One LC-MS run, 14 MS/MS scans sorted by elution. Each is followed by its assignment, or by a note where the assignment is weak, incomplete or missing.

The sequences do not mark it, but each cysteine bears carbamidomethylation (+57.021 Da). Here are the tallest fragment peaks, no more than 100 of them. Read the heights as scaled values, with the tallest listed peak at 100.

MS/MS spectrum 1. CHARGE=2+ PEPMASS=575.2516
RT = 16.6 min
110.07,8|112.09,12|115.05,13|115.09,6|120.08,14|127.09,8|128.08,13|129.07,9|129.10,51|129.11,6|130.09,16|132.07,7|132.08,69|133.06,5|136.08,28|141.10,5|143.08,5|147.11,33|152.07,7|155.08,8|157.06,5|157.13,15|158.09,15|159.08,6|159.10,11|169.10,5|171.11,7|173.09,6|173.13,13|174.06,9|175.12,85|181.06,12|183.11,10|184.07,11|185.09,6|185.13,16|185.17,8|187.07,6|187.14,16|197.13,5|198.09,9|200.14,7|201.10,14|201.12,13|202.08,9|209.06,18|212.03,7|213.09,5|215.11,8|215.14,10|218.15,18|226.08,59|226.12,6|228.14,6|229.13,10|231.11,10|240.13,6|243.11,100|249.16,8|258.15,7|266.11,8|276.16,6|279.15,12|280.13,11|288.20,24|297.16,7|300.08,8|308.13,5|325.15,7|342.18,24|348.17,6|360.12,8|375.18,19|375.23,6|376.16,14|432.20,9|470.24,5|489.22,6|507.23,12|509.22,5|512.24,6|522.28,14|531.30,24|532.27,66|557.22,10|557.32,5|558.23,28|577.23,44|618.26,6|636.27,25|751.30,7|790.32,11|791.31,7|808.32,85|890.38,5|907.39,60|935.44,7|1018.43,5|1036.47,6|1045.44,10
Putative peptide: NQVGDENW(diox)R
Confidence: probable
Annotated peaks: 243.11 = b2, 175.12 = y1, 808.32 = y6, 907.39 = y7, 226.08 = b2-NH3, 636.27 = y4, 342.18 = b3, 375.18 = y2-H2O, 158.09 = y1-NH3, 507.23 = y3, 112.09 = imm R-NH3, 790.32 = y6-H2O, 215.11 = a2, 325.15 = b3-NH3, 751.30 = y5, 489.22 = y3-H2O, 618.26 = y4-H2O, 129.11 = imm R, 509.22 = y8-H2O++, 1018.43 = y8-NH3

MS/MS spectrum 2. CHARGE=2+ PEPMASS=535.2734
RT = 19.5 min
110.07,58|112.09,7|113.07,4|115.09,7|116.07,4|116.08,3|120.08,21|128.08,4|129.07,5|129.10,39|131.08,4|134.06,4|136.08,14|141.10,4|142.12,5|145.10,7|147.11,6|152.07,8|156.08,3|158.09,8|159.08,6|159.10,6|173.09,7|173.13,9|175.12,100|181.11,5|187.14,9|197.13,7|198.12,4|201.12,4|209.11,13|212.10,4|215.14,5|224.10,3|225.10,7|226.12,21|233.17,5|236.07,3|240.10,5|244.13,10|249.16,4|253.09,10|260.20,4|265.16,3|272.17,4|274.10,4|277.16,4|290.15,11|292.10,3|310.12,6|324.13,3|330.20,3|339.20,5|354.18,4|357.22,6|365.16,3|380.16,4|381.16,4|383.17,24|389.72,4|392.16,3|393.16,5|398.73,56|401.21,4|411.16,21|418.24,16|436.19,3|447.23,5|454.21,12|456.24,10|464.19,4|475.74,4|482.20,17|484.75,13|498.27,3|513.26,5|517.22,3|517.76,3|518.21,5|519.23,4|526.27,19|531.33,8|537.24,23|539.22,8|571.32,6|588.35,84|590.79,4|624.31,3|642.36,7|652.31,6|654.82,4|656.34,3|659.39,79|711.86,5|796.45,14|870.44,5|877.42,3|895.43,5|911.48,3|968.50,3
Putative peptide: TGDHAGIKDR
Confidence: confident
Annotated peaks: 175.12 = y1, 588.35 = y5, 659.39 = y6, 110.07 = imm H, 398.73 = y7++, 383.17 = a4, 411.16 = b4, 526.27 = precursor-H2O++, 482.20 = b5, 418.24 = y3, 796.45 = y7, 209.11 = internal HA, 484.75 = y9++, 454.21 = a5, 290.15 = y2, 456.24 = y8++, 253.09 = internal DH, 244.13 = internal KD, 158.09 = y1-NH3, 531.33 = y4, 539.22 = b6, 225.10 = internal DH-CO, 112.09 = imm R-NH3, 642.36 = y6-NH3, 571.32 = y5-NH3, 159.08 = b2, 310.12 = internal GDH, 652.31 = b7, 357.22 = internal IKD, 129.07 = internal AG, 393.16 = b4-H2O, 895.43 = b9, 447.23 = y8-H2O++, 389.72 = y7-H2O++, 274.10 = b3, 475.74 = y9-H2O++, 464.19 = b5-H2O, 401.21 = y3-NH3, 131.08 = a2, 381.16 = internal GDHA, 911.48 = y8, 330.20 = y6++, 624.31 = a7, 877.42 = b9-H2O, 324.13 = internal DHA, 968.50 = y9

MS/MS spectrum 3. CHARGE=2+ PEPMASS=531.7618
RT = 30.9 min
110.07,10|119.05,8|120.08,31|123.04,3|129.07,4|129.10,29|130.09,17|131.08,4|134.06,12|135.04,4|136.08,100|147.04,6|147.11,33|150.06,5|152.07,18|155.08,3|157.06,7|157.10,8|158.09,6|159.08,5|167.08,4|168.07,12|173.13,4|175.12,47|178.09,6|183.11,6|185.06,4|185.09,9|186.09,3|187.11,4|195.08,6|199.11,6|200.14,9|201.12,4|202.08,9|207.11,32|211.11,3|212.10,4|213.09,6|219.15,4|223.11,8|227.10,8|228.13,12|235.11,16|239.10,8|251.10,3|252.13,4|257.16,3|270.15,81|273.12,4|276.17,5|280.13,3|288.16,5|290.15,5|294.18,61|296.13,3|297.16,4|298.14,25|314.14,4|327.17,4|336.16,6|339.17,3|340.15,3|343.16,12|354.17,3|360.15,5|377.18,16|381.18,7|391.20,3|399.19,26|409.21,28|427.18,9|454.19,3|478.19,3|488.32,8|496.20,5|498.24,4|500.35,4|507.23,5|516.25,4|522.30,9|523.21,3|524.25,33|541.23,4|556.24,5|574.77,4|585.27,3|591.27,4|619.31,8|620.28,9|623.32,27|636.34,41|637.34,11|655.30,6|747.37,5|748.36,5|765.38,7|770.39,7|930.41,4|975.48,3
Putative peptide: SN(-nh3)LENIDFK
Confidence: possible
Annotated peaks: 270.15 = a3, 294.18 = y2, 636.34 = y5, 147.11 = y1, 120.08 = imm F, 129.10 = y1-H2O, 409.21 = y3, 399.19 = a4, 298.14 = b3, 130.09 = y1-NH3, 343.16 = internal NID, 522.30 = y4, 427.18 = b4, 619.31 = y5-NH3, 157.06 = a2, 765.38 = y6, 747.37 = y6-H2O, 748.36 = y6-NH3, 276.17 = y2-H2O, 185.06 = b2, 541.23 = b5, 454.19 = internal N(-nh3)LEN, 391.20 = y3-H2O, 280.13 = b3-H2O, 975.48 = y8, 340.15 = internal N(-nh3)LE, 523.21 = b5-H2O

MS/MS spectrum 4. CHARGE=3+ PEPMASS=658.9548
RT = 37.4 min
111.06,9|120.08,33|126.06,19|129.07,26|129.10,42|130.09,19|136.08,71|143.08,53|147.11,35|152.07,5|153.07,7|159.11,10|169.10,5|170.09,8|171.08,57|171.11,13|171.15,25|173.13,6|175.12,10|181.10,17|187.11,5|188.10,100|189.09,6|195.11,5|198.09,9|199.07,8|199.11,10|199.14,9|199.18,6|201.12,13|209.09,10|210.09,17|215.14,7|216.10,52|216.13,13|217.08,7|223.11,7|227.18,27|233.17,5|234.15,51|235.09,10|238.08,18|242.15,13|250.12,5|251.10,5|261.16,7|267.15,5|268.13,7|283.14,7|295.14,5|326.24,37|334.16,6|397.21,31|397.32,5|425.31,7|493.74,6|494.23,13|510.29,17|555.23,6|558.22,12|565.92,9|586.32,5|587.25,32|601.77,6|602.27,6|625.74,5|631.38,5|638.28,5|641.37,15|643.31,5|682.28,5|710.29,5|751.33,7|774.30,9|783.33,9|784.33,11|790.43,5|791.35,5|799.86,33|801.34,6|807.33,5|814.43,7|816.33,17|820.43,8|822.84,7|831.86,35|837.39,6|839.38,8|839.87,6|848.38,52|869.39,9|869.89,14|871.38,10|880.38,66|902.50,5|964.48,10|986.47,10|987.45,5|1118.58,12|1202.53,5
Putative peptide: NTPPTM(ox)DTDGSYFLYSK plus a sodium ion in place of a proton (+21.982 Da), site not determined
Confidence: probable
Annotated peaks: 188.10 = a2, 136.08 = imm Y, 880.38 = y15++, 216.10 = b2, 848.38 = y15-CH4SO++, 234.15 = y2, 129.10 = y1-H2O, 831.86 = y14++, 147.11 = y1, 799.86 = y14-CH4SO++, 120.08 = imm F, 587.25 = y15+++, 397.21 = y3, 130.09 = y1-NH3, 510.29 = y4, 494.23 = b5-NH3, 216.13 = y2-H2O, 558.22 = internal PPTM(ox)D, 871.38 = y15-H2O++, 199.11 = y3++, 964.48 = y8, 783.33 = y13++, 198.09 = b2-H2O, 199.07 = b2-NH3, 820.43 = y6, 217.08 = internal DT, 751.33 = y13-CH4SO++, 261.16 = internal FL, 223.11 = internal SY-CO, 822.84 = y14-H2O++, 189.09 = internal DT-CO, 602.27 = y10++ iso1, 601.77 = y10++, 295.14 = b3-H2O, 1202.53 = y10, 233.17 = internal FL-CO, 251.10 = internal SY, 195.11 = internal PP

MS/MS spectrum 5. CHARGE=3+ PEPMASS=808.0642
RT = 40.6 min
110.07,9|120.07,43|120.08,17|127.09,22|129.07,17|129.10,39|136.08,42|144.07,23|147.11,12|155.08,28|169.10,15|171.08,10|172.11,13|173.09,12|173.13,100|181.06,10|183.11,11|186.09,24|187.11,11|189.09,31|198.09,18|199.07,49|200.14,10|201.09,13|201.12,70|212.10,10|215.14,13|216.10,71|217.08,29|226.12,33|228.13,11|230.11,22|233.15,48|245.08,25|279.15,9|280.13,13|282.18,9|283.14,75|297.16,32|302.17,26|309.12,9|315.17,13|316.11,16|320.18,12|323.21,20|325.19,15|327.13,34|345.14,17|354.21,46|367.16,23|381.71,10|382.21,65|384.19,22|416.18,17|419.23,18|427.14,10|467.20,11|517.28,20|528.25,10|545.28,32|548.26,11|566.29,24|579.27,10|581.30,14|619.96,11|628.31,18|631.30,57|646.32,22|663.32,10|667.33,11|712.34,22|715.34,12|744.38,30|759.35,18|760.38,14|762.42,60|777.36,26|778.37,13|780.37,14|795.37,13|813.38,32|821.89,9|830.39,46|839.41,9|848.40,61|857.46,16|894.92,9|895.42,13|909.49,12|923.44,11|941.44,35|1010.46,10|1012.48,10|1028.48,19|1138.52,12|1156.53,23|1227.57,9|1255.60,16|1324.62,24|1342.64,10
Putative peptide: GPQVYTMAPPKEEMTQSQVSIT
Confidence: confident
Annotated peaks: 283.14 = b3, 382.21 = b4, 848.40 = b8, 233.15 = y2, 830.39 = b8-H2O, 354.21 = a4, 120.07 = y1, 136.08 = imm Y, 297.16 = internal SQV-H2O, 545.28 = b5, 155.08 = b2, 777.36 = b7, 302.17 = y3-H2O, 127.09 = a2, 646.32 = b6, 712.34 = internal PPKEEM, 517.28 = a5, 323.21 = internal PPK, 628.31 = b6-H2O, 759.35 = b7-H2O, 325.19 = internal PQV, 780.37 = b14++, 581.30 = internal PPKEE, 315.17 = internal SQV, 215.14 = y2-H2O, 895.42 = b16++ iso1, 320.18 = y3, 467.20 = internal YTMA, 1012.48 = y18-NH3++, 528.25 = b5-NH3, 894.92 = b16++, 821.89 = b15-H2O++

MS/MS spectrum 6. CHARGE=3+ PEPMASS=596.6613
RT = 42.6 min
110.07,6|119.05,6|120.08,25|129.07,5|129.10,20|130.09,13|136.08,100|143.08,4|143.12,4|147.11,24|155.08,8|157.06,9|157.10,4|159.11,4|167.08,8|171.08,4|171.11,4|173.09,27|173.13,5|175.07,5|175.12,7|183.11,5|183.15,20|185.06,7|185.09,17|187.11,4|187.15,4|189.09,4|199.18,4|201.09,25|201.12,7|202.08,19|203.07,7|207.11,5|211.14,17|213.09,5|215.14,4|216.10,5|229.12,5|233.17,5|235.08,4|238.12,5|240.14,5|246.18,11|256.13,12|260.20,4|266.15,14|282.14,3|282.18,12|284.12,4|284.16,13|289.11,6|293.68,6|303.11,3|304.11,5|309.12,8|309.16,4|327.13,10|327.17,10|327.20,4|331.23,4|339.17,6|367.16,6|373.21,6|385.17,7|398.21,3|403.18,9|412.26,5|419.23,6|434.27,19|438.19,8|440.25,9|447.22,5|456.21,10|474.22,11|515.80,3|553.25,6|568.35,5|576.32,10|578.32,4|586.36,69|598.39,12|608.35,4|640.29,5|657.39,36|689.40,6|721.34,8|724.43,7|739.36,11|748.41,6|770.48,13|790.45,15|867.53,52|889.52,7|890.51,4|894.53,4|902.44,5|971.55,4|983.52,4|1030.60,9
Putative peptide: AETTAPSVYPLAPGTALK via the M+1 peak
Confidence: confident
Annotated peaks: 136.08 = imm Y, 586.36 = y6, 867.53 = y9, 657.39 = y7, 173.09 = a2, 201.09 = b2, 147.11 = y1, 129.10 = y1-H2O, 183.15 = internal PL-CO, 434.27 = y9++, 185.09 = internal PS, 211.14 = internal PL, 266.15 = internal PSV-H2O, 130.09 = y1-NH3, 770.48 = y8, 284.16 = internal PSV, 282.18 = internal PLA, 256.13 = internal APS, 739.36 = b8-H2O, 474.22 = b5, 456.21 = b5-H2O, 327.17 = internal APGT, 440.25 = internal PGTAL, 1030.60 = y10, 403.18 = b4, 167.08 = internal PS-H2O, 155.08 = internal PG, 385.17 = b4-H2O, 293.68 = y6++, 447.22 = internal PSVY, 238.12 = internal APS-H2O, 640.29 = b7-H2O, 568.35 = y6-H2O, 260.20 = y2, 284.12 = b3-H2O, 157.10 = internal PS-CO, 159.11 = internal SV-CO, 331.23 = y3, 187.11 = internal SV, 515.80 = y10++

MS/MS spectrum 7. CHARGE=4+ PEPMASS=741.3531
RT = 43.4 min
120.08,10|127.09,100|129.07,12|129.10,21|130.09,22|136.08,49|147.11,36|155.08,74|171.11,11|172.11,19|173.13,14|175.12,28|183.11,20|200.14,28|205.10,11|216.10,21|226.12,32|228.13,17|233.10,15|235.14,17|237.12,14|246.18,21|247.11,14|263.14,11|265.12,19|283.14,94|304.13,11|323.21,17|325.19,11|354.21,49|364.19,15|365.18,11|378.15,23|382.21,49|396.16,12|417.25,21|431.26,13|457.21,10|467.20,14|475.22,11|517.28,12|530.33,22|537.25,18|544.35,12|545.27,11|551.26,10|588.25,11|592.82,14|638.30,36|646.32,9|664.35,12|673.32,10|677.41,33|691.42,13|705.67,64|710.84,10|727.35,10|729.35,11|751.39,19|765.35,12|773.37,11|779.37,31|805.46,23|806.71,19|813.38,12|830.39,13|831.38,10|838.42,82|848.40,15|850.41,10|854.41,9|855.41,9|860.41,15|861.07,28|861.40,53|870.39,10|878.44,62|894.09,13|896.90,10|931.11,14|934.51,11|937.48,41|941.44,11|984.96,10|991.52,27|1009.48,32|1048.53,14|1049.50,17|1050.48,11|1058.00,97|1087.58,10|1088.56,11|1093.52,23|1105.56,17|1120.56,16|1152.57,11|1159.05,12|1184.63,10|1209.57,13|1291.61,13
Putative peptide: GPQVYTMAPPKEEMTQSQVSITCMVK and a sodium ion in place of a proton (+21.982 Da), position not fixed by the fragments
Confidence: probable
Annotated peaks: 127.09 = a2, 1058.00 = y18++, 283.14 = b3, 838.42 = y7, 155.08 = b2, 705.67 = y18+++, 861.40 = y22+++ iso1, 136.08 = imm Y, 382.21 = b4, 354.21 = a4, 937.48 = y8, 147.11 = y1, 638.30 = y5, 1009.48 = y17++, 226.12 = internal PQ, 861.07 = y22+++, 200.14 = internal QV-CO, 378.15 = internal YTM-H2O, 1093.52 = y19++, 130.09 = y1-NH3, 216.10 = internal QS, 246.18 = y2, 129.10 = y1-H2O, 265.12 = internal YT, 806.71 = y21+++, 751.39 = y6, 537.25 = y4, 228.13 = internal QV, 235.14 = internal VY-CO, 323.21 = internal PPK, 848.40 = b8, 364.19 = internal VYT, 233.10 = internal TM, 237.12 = internal YT-CO, 247.11 = internal YT-H2O, 1048.53 = y9-NH3, 467.20 = internal YTMA, 894.09 = y23+++, 830.39 = b8-H2O, 1209.57 = y21++, 396.16 = internal YTM, 1159.05 = y20++, 545.27 = b5, 1152.57 = y10, 263.14 = internal VY, 365.18 = b4-NH3, 304.13 = internal TMA, 205.10 = internal TM-CO, 729.35 = y19+++, 325.19 = internal PQV, 896.90 = y15++, 673.32 = y17+++, 646.32 = b6

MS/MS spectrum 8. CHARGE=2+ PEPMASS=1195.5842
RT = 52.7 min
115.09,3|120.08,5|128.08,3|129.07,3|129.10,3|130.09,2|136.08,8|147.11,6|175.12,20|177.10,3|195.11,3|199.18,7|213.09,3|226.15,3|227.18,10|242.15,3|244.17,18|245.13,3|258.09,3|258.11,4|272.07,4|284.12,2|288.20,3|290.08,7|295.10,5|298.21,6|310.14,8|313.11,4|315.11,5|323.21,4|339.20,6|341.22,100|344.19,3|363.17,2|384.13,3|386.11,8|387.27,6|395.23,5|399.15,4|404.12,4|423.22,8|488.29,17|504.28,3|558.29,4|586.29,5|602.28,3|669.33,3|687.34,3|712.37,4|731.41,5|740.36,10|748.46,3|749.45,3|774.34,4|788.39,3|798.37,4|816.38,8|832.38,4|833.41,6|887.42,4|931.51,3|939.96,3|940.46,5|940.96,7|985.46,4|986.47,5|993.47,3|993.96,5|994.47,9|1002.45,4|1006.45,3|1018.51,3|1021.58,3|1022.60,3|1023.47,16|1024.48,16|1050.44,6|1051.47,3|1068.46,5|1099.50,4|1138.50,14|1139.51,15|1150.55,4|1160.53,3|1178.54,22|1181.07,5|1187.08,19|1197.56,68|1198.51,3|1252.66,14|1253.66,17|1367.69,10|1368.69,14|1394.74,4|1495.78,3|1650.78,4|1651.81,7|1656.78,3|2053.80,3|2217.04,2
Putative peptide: LIAYQEPADDSSFSLSQEVLR + a sodium ion in place of a proton (+21.982 Da) (site open)
Confidence: probable
Annotated peaks: 175.12 = y1, 1253.66 = y11 iso1, 1024.48 = b9 iso1, 1023.47 = b9, 1139.51 = b10 iso1, 1368.69 = y12 iso1, 1252.66 = y11, 1138.50 = b10, 227.18 = b2, 740.36 = b6, 1367.69 = y12, 136.08 = imm Y, 199.18 = a2, 387.27 = y3, 298.21 = b3, 120.08 = imm F, 731.41 = y6, 712.37 = a6, 399.15 = internal PADD, 288.20 = y2, 1006.45 = b9-NH3, 363.17 = internal AYQ, 284.12 = internal PAD

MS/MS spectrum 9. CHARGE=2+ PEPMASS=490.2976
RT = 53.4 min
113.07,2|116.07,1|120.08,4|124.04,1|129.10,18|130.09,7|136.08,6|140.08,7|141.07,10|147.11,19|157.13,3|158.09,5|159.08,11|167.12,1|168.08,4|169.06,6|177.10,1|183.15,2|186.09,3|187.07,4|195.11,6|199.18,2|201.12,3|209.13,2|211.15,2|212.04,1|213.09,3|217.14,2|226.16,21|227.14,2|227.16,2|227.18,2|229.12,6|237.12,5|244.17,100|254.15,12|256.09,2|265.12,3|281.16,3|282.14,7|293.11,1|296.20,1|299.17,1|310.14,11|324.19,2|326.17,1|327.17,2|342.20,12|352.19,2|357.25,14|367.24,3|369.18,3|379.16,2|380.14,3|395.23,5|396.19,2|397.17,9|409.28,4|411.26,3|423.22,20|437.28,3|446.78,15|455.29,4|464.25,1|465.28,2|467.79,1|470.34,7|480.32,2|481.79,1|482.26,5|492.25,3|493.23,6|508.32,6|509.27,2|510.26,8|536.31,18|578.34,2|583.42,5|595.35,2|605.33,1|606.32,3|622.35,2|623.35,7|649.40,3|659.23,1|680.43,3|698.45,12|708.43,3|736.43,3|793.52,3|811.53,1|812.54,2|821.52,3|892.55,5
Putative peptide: N(-nh3)ALDLLLPK
Confidence: likely
Annotated peaks: 244.17 = y2, 226.16 = y2-H2O, 147.11 = y1, 129.10 = y1-H2O, 357.25 = y3, 254.15 = a3, 342.20 = internal LDL, 698.45 = y6, 141.07 = a2, 397.17 = b4, 510.26 = b5, 130.09 = y1-NH3, 282.14 = b3, 623.35 = b6, 470.34 = y4, 169.06 = b2, 229.12 = internal LD, 493.23 = b5-NH3, 583.42 = y5, 482.26 = a5, 455.29 = internal LDLL, 265.12 = b3-NH3, 380.14 = b4-NH3, 680.43 = y6-H2O, 201.12 = internal LD-CO, 369.18 = a4, 708.43 = a7, 606.32 = b6-NH3, 492.25 = b5-H2O, 736.43 = b7, 793.52 = y7-H2O, 379.16 = b4-H2O, 227.16 = y4-NH3++, 211.15 = internal LP, 199.18 = internal LL-CO, 227.18 = internal LL, 183.15 = internal LP-CO, 227.14 = y2-NH3, 811.53 = y7, 481.79 = precursor-NH3++, 605.33 = b6-H2O

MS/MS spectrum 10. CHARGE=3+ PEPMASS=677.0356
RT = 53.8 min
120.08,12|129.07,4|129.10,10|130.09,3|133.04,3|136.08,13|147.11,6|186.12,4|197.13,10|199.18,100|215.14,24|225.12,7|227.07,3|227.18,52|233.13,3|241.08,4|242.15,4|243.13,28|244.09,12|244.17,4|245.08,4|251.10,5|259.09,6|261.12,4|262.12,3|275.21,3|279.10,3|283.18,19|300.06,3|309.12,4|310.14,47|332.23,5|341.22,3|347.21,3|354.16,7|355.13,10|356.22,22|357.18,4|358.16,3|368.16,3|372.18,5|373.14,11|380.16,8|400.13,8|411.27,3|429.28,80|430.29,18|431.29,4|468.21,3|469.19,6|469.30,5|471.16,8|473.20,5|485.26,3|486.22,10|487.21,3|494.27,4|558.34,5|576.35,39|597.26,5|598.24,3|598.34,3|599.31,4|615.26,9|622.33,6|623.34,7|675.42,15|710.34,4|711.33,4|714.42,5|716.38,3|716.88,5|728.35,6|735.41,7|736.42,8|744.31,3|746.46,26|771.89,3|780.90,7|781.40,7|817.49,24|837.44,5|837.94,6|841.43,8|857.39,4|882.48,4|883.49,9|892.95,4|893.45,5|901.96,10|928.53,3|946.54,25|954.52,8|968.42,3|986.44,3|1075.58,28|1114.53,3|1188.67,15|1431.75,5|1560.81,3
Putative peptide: LLELFP(ox)VNRQSVDHFAK
Confidence: unlikely
Alternatives: LLELFPVNRQSVDH(ox)FAK (unlikely)
The site of the modification is ambiguous.
Annotated peaks, taking the likeliest candidate: 199.18 = a2, 227.18 = b2, 356.22 = b3, 120.08 = imm F, 901.96 = y15++, 129.10 = y1-H2O, 781.40 = y13++ iso1, 780.90 = y13++, 147.11 = y1, 837.94 = y14++ iso1, 893.45 = y15-NH3++, 469.30 = b4, 837.44 = y14++, 892.95 = y15-H2O++, 130.09 = y1-NH3, 347.21 = y3-H2O, 771.89 = y13-H2O++

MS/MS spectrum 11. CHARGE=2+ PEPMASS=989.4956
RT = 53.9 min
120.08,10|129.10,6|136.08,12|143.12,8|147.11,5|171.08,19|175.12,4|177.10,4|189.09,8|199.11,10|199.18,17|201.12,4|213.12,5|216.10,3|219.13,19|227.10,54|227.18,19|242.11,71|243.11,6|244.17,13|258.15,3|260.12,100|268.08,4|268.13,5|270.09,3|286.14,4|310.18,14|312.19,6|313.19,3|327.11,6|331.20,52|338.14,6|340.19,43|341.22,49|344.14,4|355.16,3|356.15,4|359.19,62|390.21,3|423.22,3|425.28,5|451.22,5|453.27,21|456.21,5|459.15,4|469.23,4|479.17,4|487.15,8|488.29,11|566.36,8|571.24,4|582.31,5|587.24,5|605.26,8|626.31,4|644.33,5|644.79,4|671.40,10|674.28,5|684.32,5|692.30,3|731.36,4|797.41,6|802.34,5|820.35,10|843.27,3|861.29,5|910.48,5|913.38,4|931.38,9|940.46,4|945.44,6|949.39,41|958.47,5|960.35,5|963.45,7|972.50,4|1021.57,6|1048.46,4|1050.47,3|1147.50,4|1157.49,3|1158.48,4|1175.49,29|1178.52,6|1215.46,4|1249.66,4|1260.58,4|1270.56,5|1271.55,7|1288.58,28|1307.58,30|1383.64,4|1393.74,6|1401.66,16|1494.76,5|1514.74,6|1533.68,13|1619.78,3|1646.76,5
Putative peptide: TSAVPSTSTMSQEPELLIS
Confidence: confident
Annotated peaks: 260.12 = b3, 242.11 = b3-H2O, 359.19 = b4, 331.20 = a4, 340.19 = internal PEL, 1307.58 = b13, 453.27 = internal PELL, 171.08 = b2-H2O, 219.13 = y2, 1533.68 = b15, 671.40 = y6, 566.36 = internal PELLI, 605.26 = internal PSTSTM, 189.09 = b2, 963.45 = b10, 945.44 = b10-H2O, 268.13 = internal PST-H2O, 1646.76 = b16, 644.33 = b7, 201.12 = y2-H2O, 731.36 = b8, 286.14 = internal PST, 626.31 = b7-H2O, 469.23 = internal EPEL, 1619.78 = y15, 355.16 = internal QEP, 1050.47 = b11, 258.15 = internal SAV

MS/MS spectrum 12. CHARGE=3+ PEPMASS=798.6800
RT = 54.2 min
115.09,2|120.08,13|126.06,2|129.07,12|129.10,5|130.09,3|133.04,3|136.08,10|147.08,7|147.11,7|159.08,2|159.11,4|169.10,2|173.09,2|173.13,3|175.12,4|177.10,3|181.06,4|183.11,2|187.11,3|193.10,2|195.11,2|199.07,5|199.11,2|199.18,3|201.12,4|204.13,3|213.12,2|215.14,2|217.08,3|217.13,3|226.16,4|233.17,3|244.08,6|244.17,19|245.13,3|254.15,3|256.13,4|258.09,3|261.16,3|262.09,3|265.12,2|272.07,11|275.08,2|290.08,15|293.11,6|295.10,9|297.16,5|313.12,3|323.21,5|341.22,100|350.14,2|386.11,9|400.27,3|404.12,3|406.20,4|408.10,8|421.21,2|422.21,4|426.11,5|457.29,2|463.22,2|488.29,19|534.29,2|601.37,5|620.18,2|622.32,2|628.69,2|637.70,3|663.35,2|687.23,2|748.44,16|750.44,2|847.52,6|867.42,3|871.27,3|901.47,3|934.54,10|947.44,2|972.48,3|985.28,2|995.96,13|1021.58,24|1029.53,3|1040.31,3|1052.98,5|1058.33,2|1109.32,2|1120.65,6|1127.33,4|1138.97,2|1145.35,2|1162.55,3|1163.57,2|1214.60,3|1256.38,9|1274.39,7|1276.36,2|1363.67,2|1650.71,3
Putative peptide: unassigned

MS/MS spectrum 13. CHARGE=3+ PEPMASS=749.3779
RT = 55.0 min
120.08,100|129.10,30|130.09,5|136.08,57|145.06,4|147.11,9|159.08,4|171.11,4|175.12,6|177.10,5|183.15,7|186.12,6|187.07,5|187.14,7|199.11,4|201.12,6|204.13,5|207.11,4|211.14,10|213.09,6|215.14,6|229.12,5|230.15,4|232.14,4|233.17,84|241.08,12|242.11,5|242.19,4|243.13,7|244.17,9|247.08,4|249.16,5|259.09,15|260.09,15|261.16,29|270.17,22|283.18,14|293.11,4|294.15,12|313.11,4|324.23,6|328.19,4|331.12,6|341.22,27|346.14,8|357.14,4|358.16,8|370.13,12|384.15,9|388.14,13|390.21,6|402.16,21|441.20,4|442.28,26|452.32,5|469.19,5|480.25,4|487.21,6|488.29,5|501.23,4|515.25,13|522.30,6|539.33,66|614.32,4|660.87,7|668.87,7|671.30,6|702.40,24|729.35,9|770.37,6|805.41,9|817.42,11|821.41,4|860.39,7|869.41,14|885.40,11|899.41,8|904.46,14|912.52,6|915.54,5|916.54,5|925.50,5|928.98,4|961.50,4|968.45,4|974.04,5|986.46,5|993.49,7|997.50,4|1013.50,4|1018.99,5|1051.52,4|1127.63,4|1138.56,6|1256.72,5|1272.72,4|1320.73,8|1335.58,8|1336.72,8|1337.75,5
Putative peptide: FLEEEVYP(ox)LLKPYESVM(ox)K
Confidence: unlikely
Alternatives: FLEEEVYPLLKP(ox)YESVM(ox)K (unlikely)
The site of the modification is ambiguous.
Annotated peaks, taking the likeliest candidate: 120.08 = imm F, 233.17 = a2, 136.08 = imm Y, 129.10 = y1-H2O, 261.16 = b2, 869.41 = y7, 388.14 = internal EEE, 294.15 = y2, 370.13 = internal EEE-H2O, 729.35 = b6-H2O, 147.11 = y1, 805.41 = y7-CH4SO, 1336.72 = y11, 358.16 = internal EEV, 668.87 = y11++, 993.49 = y16++, 390.21 = b3, 487.21 = internal EEEV, 452.32 = internal LLKP, 130.09 = y1-NH3, 961.50 = y16-CH4SO++, 480.25 = y4, 1272.72 = y11-CH4SO, 928.98 = y15++, 501.23 = b4-H2O, 997.50 = y8, 230.15 = y2-CH4SO

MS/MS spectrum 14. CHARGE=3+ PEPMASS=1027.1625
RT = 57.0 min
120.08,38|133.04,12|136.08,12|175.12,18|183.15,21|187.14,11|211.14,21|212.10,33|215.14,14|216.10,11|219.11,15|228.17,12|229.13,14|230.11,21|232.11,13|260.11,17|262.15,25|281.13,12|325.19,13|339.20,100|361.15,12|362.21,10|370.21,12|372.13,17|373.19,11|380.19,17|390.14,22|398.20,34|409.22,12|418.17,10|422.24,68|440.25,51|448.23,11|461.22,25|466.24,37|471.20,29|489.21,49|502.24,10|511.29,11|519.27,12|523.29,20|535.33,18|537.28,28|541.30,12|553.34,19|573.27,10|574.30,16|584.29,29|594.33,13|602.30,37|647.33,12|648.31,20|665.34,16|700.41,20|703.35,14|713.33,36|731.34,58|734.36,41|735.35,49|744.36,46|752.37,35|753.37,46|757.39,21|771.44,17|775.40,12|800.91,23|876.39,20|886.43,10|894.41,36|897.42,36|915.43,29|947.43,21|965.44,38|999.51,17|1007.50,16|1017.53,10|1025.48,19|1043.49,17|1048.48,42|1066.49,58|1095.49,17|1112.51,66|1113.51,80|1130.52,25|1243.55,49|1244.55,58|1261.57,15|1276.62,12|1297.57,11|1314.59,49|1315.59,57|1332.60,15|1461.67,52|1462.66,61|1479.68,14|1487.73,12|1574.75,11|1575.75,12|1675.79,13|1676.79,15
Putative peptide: no peptide assigned

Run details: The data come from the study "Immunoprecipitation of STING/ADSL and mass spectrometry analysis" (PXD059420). Sample origin: Homo sapiens. Sample details: strain: BT-549; material: cells; genotype: Flag-STING expression; treatment: anti-Flag immunoprecipitation. The digesting enzyme was trypsin. Recorded with HCD fragmentation (instrument: LTQ Orbitrap Elite).